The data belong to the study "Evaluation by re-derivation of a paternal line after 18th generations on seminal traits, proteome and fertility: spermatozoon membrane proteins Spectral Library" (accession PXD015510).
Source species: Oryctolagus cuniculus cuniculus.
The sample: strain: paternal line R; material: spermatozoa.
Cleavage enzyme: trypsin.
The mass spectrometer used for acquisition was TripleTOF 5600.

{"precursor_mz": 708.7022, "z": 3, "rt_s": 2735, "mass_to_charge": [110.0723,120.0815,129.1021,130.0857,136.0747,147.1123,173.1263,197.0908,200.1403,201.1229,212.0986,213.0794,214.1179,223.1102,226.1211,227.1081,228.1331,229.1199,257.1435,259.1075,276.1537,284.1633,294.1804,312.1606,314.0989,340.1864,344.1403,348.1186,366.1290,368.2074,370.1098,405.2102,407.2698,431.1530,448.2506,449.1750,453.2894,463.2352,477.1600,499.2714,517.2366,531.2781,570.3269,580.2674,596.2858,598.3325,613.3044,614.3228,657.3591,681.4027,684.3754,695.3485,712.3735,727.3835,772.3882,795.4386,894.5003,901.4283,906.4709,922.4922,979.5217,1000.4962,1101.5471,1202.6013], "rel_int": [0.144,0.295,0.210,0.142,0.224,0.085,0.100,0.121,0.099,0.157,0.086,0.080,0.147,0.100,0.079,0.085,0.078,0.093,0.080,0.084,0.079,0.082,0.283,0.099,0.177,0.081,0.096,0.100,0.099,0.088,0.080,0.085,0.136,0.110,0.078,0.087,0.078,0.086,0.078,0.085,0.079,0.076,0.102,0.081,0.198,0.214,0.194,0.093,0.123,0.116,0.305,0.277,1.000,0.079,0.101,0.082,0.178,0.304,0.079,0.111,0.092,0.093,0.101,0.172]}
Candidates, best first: {"VNLDRNPLTTVEDSYLFK": "very high, 99%"}
Formula: C95H150N24O31
Mass error: -2.4 ppm
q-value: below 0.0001
From protein: Leucine rich repeat containing 37A (G1SKG6)
Residues: 1065-1082
Peak assignments:
120.0815,immonium F
129.1021,y1-18
130.0857,y1-17
136.0747,immonium Y
147.1123,y1
173.1263,int(TV-28)
197.0908,b2-17
200.1403,int(NL-28)
201.1229,int(TV)
214.1179,b2
228.1331,int(NL)
229.1199,int(LD)
294.1804,y2
348.1186,int(DSY-18)
366.1290,int(DSY)
405.2102,b7^2+
407.2698,y3
570.3269,y4
598.3325,b5
657.3591,y5
684.3754,a6
695.3485,b6-17
712.3735,b6
772.3882,y6
901.4283,y7
1000.4962,y8
1101.5471,y9
1202.6013,y10